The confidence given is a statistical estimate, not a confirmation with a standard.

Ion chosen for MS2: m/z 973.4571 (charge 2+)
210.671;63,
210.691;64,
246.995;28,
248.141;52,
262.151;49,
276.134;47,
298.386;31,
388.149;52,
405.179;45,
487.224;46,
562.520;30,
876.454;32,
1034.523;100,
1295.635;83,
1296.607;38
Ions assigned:
  262.151 y2 +SR
  876.454 y8
  1034.523 y10 +SA
  1295.635 y13 +GGF
  276.134 b2 +QF
  405.179 b3 +E
  388.149 b3-17
  487.224 b4-17
  248.141 a2
Rank 1: QFEVM(ox)GGFSANTSQAISR
Probability correct: 90%
Not ruled out: none in contention
PTMs: oxidation on M5
Monoisotopic mass: 1944.9000 Da
Mass error: -0.2 ppm
Bond coverage: 6 of 17
Source protein: Probable alpha-L-glutamate ligase (rimK, B1XQE7)
Measured neutral mass: 1944.900 Da

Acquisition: The study's record names Synechococcus sp. and Picosynechococcus sp. PCC 7002. Protease used: trypsin. Instrument = Q Exactive HF-X. These are deconvoluted peaks, so an ion of higher charge, the precursor included, can appear at its 1+ m/z.